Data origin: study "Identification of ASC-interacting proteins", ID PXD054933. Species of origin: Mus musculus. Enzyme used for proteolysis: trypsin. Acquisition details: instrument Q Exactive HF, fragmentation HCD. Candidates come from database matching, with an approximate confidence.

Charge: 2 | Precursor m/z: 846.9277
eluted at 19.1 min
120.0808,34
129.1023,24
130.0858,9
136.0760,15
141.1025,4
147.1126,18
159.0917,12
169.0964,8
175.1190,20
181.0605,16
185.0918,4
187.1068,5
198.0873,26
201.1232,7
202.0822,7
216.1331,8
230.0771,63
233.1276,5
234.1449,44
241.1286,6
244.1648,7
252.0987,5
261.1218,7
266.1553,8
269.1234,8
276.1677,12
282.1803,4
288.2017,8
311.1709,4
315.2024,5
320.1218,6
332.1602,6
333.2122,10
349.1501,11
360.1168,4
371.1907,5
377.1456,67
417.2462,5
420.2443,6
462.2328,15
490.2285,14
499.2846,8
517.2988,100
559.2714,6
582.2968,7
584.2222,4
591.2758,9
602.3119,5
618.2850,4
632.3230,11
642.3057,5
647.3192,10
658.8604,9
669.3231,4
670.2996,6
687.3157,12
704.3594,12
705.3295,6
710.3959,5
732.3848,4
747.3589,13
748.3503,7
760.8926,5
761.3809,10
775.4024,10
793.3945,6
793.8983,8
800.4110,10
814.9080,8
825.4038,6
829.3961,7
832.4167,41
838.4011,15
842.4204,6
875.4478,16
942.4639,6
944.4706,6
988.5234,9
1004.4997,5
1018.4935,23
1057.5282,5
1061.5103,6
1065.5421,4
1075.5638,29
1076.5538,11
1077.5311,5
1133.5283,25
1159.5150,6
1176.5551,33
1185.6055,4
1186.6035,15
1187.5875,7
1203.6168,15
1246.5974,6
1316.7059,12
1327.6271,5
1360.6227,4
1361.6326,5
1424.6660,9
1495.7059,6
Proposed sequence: unidentified